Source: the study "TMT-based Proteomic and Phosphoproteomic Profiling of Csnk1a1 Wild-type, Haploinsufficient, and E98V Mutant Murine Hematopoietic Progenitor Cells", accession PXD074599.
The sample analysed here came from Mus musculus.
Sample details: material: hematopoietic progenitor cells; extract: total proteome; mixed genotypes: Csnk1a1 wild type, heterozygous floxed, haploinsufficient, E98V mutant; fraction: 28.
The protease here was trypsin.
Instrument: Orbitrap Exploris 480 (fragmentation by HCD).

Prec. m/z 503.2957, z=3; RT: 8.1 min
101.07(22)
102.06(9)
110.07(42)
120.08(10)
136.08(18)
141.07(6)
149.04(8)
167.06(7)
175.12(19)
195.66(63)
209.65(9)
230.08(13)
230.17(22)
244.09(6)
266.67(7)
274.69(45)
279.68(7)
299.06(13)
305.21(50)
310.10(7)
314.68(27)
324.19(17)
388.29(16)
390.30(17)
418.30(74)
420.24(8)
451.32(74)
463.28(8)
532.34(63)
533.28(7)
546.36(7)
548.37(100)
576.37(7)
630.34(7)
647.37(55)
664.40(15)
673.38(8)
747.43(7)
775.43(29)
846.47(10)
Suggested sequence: (+304.21)-INDQANPK(+304.21), probability 99%
PTMs: a TMTpro tag on the N-terminus and a TMTpro tag on K8 | Explained intensity: 61% | From protein: PHD finger protein 3 (Phf3, B2RQG2) | Location: 1477-1484 | Precursor neutral mass: 1506.865 Da | Termini: one end was not made by the enzyme
Identified fragments: y1 at 451.32; y2 at 548.37; y2 2+ at 274.69; b1 at 418.30; b2 at 532.34; b3 at 647.37; b4 at 775.43; b5 at 846.47; b3-NH3 at 630.34; a1 at 390.30; a4 at 747.43; internal ND at 230.08; internal DQ at 244.09; Q immonium at 101.07; intact tag at 305.21